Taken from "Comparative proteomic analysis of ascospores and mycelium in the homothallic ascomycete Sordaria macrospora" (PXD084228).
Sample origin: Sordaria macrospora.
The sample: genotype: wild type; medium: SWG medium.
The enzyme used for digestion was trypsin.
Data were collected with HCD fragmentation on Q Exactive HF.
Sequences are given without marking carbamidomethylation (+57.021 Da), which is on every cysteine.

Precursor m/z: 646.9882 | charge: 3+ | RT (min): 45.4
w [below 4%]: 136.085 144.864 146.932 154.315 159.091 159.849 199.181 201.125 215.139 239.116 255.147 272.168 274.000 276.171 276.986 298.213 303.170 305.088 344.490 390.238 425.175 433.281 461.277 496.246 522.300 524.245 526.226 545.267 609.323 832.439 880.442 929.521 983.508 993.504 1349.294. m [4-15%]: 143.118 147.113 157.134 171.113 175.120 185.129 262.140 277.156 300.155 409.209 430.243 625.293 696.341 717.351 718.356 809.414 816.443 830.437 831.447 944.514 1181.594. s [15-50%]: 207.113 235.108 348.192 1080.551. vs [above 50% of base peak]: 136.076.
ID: YAVTDAHTPSSISSIFDK
Certainty: 0.99
Modified residues: none
Chemical formula: C86H131N21O30
Theoretical neutral mass: 1937.9371 Da
Share of listed intensity explained: 56%
Backbone bonds with an ion: 8 of 17
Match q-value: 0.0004
Protein: assimilatory sulfite reductase (NADPH) (SMACR_00661, A0A8S8ZWQ2)
Organism: Sordaria macrospora
Precursor neutral mass: 1937.943 Da
Labelled peaks: 136.076 [Y immonium]; 143.118 [internal-AV-CO]; 147.113 [y1+]; 171.113 [internal-AV]; 201.125 [internal-VT]; 207.113 [a2+]; 235.108 [b2+]; 239.116 [internal-HT]; 262.140 [y2+]; 348.192 [internal-SIF]; 409.209 [y3+]; 609.323 [y5+]; 983.508 [y9+]; 1080.551 [y10+]; 1181.594 [y11+]